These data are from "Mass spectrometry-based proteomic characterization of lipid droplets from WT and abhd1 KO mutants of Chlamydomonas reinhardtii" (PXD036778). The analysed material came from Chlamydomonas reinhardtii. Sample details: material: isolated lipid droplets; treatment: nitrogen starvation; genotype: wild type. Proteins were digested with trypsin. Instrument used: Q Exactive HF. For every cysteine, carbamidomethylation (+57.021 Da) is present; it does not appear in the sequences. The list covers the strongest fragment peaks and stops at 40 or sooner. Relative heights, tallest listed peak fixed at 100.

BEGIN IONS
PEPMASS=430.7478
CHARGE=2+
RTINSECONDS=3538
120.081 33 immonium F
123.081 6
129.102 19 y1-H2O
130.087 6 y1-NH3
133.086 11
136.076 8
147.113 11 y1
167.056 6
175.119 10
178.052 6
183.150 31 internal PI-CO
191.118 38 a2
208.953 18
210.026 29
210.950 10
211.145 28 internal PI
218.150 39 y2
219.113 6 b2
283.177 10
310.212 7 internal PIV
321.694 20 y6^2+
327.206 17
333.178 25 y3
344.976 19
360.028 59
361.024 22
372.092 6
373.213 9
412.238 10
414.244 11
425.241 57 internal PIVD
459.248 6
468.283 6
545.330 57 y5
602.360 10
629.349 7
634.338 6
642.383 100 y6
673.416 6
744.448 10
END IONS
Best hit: AFPIVDAK
Match probability: 99%
Other possibilities: none
PTMs: none | Elemental formula: C41H65N9O11 | Calculated mass: 859.4804 Da | Mass error: +0.8 ppm | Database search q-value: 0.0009 | Protein: Putative NADH:ubiquinone oxidoreductase 12.5 kDa subunit (CHLRE_07g333900v5, Q6V504) | Protein positions: 98-105 | Precursor neutral mass: 859.481 Da